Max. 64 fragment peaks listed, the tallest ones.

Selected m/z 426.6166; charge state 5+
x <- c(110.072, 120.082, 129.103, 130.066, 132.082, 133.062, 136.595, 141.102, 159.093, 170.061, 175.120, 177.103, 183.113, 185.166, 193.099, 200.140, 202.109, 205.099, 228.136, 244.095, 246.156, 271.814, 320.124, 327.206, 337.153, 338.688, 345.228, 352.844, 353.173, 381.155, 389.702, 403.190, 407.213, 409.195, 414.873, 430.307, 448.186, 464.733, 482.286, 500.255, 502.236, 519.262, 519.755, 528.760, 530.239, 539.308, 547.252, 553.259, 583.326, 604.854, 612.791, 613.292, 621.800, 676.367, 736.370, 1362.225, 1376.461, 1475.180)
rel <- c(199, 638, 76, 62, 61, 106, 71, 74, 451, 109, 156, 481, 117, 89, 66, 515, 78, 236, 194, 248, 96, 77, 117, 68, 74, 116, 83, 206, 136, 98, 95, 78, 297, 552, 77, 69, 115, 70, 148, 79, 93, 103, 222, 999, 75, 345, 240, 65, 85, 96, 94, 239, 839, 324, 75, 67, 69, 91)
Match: GFDQVINIWGADHHGHVAR
Reliability: secure, 99%
Mods: none
Formula: C95H137N31O26
Theoretical neutral mass: 2128.0351 Da
Precursor error: +5.4 ppm
Intensity explained: 76%
Bond coverage: 15 of 18
Protein match: Arginine--tRNA ligase (argS, A0A8S0W6D8)
Protein positions: 334-352
Organism: Acididesulfobacillus acetoxydans
Measured neutral mass: 2128.047 Da
Marked peaks: imm H at 110.072, imm F at 120.082, imm W at 159.093, y1 at 175.120, a2 at 177.103, internal QV-28 at 200.140, b2 at 205.099, internal QV at 228.136, internal DQ at 244.095, y2 at 246.156, y7(3+) at 271.814, b3 at 320.124, internal VIN at 327.206, y6(2+) at 338.688, y3 at 345.228, y10(3+) at 352.844, internal GADH at 381.155, y7(2+) at 407.213, y11(3+) at 414.873, b4 at 448.186, y8(2+) at 464.733, y4 at 482.286, y9(2+) at 500.255, a5 at 519.262, y10-18(2+) at 519.755, y10(2+) at 528.760, y5 at 539.308, b5 at 547.252, y11-18(2+) at 612.791, y11-17(2+) at 613.292, y11(2+) at 621.800, y6 at 676.367

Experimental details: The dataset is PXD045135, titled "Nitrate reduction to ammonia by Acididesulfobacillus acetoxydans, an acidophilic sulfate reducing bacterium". The sample was taken from Acididesulfobacillus acetoxydans. Conditions of this sample: strain: DSM 29876; material: cells; medium: anoxic basal medium with glycerol and yeast extract; time: mid-exponential phase; treatment: nitrate as electron acceptor (20 mM nitrate). Enzyme: trypsin. The instrument in this experiment was Orbitrap Exploris 480; ions were fragmented by HCD.